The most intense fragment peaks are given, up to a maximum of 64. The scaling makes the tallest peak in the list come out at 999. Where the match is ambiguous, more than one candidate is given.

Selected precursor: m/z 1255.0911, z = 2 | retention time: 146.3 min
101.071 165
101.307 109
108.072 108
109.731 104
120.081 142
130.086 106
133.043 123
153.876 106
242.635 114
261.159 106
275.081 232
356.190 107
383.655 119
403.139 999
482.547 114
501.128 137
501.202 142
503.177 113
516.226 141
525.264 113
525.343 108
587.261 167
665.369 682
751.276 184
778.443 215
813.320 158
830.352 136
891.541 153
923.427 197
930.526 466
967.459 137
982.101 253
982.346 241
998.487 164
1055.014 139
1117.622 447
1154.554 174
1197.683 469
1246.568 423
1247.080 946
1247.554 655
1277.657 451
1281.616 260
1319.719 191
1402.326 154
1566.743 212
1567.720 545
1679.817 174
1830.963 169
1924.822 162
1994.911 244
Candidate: C[Carbamidomethyl]NQIANELC[Carbamidomethyl]EC[Carbamidomethyl]PELLGSAFRK
Probability correct: 0.99
Molecular formula: C104H169N31O35S3 | Calculated mass: 2508.1560 Da | Error: +4.7 ppm | Explained intensity: 50% | Source protein: Glutamate--cysteine ligase catalytic subunit (GCLC, P48506) | Taxon: Homo sapiens | Precursor neutral mass: 2508.168 Da
Interpreted peaks: 665.37: y6, 778.44: y7 +L, 891.54: y8 +L, 1117.62: y10 +PE, 1277.66: y11 +C[Carbamidomethyl], 1566.74: y13 +C[Carbamidomethyl]E, 1679.82: y14 +L, 275.08: b2 +C[Carbamidomethyl]N, 403.14: b3 +Q, 516.23: b4 +I, 587.26: b5 +A, 830.35: b7 +NE, 130.09: y1-NH3, 813.32: b7-NH3, 133.04: a1, 1246.57: prec-NH3(2+), 356.19: internal-NQI, 101.07: Q immonium, 120.08: F immonium, 1247.08: prec-NH3(2+) iso1

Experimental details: Species of origin: Homo sapiens. Recorded for this sample: method: Q Exactive, LC-MS/MS. Digested with trypsin. Tandem mass spectra were obtained by HCD.